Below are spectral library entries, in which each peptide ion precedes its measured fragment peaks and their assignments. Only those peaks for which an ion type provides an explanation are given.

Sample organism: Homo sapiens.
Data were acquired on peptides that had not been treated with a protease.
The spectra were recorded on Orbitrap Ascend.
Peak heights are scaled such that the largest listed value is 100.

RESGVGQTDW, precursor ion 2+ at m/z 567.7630
930.428 100 = b9
714.354 40 = b7
529.273 29 = b5
815.404 28 = b8
205.097 20 = y1
320.125 14 = y2
913.410 13 = b9-NH3
159.092 11 = imm. W
586.296 10 = b6
787.405 9 = a8
501.277 9 = a5
686.358 8 = a7
217.082 8 = int. ES
189.087 4 = int. ES-CO
912.423 4 = b9-H2O
421.173 3 = y3
269.125 3 = b2-NH3
186.088 3 = int. GQ
408.208 2 = b8++
302.114 2 = y2-H2O
430.210 2 = b4
Est. probability: 99%

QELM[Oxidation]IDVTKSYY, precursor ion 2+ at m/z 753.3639
136.076 100 = imm. Y
354.166 70 = b3-NH3
501.201 64 = b4-NH3
875.414 52 = y7
182.081 45 = y1
988.501 43 = y8
661.319 41 = y5
929.437 40 = b8-NH3
230.114 39 = a2
490.237 35 = a4
1248.619 34 = y10
560.271 34 = y4
258.108 32 = b2
1135.540 30 = y9
345.145 29 = y2
371.193 29 = b3
230.151 25 = int. TK
729.317 24 = b6-NH3
1144.563 24 = b10-NH3
572.288 24 = b10-H2O++
631.311 22 = b5
928.448 21 = b8-H2O
827.394 20 = b7-H2O
241.082 20 = b2-NH3
760.392 19 = y6
240.098 19 = b2-H2O
653.822 18 = b11-H2O++
1056.537 17 = b9-H2O
518.228 16 = b4
261.127 15 = int. LM[Oxidation]
353.182 15 = b3-H2O
243.134 15 = int. EL
Est. probability: 99%